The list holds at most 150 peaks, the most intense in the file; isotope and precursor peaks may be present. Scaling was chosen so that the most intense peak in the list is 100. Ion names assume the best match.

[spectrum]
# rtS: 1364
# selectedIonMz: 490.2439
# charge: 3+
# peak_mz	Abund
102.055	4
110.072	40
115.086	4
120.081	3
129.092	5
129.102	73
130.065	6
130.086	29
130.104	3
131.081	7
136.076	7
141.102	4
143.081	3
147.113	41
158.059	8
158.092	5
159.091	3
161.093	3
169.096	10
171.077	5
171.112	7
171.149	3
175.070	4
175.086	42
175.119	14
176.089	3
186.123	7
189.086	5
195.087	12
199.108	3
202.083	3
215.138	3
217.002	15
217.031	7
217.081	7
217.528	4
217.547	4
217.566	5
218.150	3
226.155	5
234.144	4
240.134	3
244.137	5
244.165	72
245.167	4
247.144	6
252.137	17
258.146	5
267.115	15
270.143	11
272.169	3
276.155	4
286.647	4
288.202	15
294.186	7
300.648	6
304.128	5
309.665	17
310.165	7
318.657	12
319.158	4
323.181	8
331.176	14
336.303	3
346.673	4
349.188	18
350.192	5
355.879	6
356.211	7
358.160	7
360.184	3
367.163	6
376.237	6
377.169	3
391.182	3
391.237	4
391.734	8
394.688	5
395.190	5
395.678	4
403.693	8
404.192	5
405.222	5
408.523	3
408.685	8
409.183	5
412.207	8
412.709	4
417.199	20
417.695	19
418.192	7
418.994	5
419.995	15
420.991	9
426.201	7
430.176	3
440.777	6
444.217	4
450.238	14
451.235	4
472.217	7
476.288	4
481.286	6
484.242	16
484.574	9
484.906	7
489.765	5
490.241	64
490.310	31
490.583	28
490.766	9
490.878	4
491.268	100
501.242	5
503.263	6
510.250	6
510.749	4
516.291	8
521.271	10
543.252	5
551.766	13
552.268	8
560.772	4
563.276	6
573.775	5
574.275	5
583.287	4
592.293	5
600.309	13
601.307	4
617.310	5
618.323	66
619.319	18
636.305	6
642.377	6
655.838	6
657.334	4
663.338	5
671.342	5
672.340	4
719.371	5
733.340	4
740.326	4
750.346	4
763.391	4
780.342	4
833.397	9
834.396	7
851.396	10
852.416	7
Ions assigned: 147.113 y1 | 349.188 y2 | 450.238 y3 | 521.271 y4 | 618.323 y5 | 309.665 y5 2+ | 719.371 y6 | 360.184 y6 2+ | 573.775 y10 2+ | 195.087 b2 | 323.181 b3 | 636.305 b6 | 318.657 b6 2+ | 750.346 b7 | 851.396 b8 | 426.201 b8 2+ | 510.250 b10 2+ | 560.772 b11 2+ | 129.102 y1-H2O | 130.086 y1-NH3 | 331.176 y2-H2O | 600.309 y5-H2O | 657.334 y12-H2O 2+ | 503.263 b5-H2O | 252.137 b5-H2O 2+ | 367.163 b7-NH3 2+ | 833.397 b8-H2O | 417.199 b8-H2O 2+ | 417.695 b8-NH3 2+ | 501.242 b10-H2O 2+ | 551.766 b11-H2O 2+ | 484.242 p-H2O 3+ | 490.241 p 3+ | 141.102 int. PA-CO | 169.096 int. PA | 171.112 int. PT-CO | 186.123 int. GK | 189.086 int. TD-CO | 199.108 int. PT | 217.081 int. TD | 226.155 int. KP | 270.143 int. TPA | 304.128 int. TW(ox) | 472.217 int. PATW(ox) | 110.072 H immonium | 159.091 W immonium | 130.104 y1-H2O isotope | 310.165 y5 2+ isotope | 319.158 b6 2+ isotope | 350.192 y2 isotope | 484.574 p-H2O 3+ isotope | 484.906 p-H2O 3+ 2nd isotope | 510.749 b10 2+ isotope | 552.268 b11-H2O 2+ isotope | 574.275 y10 2+ isotope | 601.307 y5-H2O isotope | 834.396 b8-H2O isotope
Leading candidate: HGKPTDNTPATW(ox)K
Chance of being right: 0.90
Other possibilities: none found
Modified residues: oxidation on W12
Molecular formula: C64H97N19O21
Calculated monoisotopic mass: 1467.7106 Da
Precursor error: -0.5 ppm
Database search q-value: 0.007
Source protein: H/ACA ribonucleoprotein complex subunit DKC1 (Dkc1, Q9ESX5)
Taxon: Mus musculus
Precursor neutral mass: 1467.710 Da
Residues whose order the peaks leave open: H1-G2, P4-D6

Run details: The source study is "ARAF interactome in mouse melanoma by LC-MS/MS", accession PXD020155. Sample: Mus musculus. Sample details: strain: NRAS-mutated mouse melanoma cells; material: cultured melanoma cells; medium: HAM F-12 with 10% fetal bovine serum; extract: anti-ARAF immunoprecipitation, on-bead tryptic digest. The protein sample was treated with trypsin for digestion. Spectra were recorded on Q Exactive HF-X using HCD fragmentation.